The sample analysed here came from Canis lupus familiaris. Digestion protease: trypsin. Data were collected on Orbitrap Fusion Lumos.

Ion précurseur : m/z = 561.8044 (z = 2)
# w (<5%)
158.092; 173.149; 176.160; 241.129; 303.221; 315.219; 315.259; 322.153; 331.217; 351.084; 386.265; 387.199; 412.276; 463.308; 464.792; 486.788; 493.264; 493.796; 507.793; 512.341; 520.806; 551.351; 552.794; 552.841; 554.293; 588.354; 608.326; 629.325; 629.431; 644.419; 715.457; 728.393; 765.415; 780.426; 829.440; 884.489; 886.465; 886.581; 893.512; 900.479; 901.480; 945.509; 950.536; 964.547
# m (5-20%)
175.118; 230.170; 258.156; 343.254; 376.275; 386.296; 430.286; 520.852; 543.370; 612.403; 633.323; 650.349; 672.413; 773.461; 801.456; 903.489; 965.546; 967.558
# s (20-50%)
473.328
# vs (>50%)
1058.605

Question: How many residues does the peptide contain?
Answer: Residue count: 7.

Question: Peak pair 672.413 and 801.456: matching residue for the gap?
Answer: Subtraction gives 129.043, which matches the residue mass of glutamate (E) (129.043).

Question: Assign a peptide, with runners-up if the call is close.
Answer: (+229.16)-TVLEEM(+15.99)R (98%)

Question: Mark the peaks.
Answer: {"801.456": "b5", "258.156": "y2-CH4SO", "230.170": "intact tag", "672.413": "b4", "543.370": "b3", "175.118": "y1", "430.286": "b2", "773.461": "a5", "331.217": "b1", "728.393": "y6-CH4SO", "387.199": "y3-CH4SO", "644.419": "a4", "629.325": "y5-CH4SO", "322.153": "y2", "884.489": "b6-CH4SO", "412.276": "b2-H2O", "158.092": "y1-NH3", "303.221": "a1", "552.794": "prec-H2O^2+"}

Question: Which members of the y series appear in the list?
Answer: y1 and y2.

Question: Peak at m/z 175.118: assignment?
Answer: It is y1 at m/z 175.118: the last residue (R), charge 1+.